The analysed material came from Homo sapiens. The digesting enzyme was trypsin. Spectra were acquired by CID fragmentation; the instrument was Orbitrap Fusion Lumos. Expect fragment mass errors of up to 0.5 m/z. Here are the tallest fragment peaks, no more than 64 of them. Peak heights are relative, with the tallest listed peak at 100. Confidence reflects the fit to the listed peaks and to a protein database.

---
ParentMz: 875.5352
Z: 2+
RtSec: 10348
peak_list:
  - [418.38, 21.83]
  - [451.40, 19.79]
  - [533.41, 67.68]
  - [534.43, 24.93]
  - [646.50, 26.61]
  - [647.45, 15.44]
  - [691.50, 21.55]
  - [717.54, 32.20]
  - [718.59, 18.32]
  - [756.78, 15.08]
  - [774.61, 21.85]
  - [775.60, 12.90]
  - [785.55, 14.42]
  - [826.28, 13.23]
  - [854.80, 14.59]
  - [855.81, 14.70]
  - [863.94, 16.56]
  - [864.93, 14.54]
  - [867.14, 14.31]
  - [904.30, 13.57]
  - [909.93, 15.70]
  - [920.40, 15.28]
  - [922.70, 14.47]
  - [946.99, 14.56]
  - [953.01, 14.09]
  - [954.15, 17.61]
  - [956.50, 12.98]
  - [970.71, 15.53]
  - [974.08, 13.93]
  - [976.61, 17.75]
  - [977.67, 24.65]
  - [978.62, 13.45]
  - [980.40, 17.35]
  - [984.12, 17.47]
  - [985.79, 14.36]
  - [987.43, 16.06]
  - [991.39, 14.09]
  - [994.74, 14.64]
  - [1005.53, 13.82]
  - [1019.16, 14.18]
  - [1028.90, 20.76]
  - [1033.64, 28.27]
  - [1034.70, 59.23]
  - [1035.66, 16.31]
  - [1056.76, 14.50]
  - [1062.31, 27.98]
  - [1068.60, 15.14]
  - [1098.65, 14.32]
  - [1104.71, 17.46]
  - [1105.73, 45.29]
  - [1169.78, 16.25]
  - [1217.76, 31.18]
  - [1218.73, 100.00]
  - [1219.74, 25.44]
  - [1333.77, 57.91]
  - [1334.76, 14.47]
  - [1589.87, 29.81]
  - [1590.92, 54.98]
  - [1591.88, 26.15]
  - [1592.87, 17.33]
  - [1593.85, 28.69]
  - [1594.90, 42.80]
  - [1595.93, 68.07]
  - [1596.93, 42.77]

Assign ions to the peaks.
533.41 = b2 | 717.54 = b4 | 1217.76 = y11 | 1033.64 = y9 | 646.50 = b3 | 534.43 = b2 13C | 774.61 = b5 | 418.38 = b1 | 718.59 = b4 13C | 976.61 = y8 | 1104.71 = y10 | 775.60 = b5 13C

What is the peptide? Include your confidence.
1. (tmtpro)-LDLAGPLLAFLFR	0.98

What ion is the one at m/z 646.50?
At m/z 646.50 the ion is b3, which denotes the first 3 residues (LDL), charge 1+.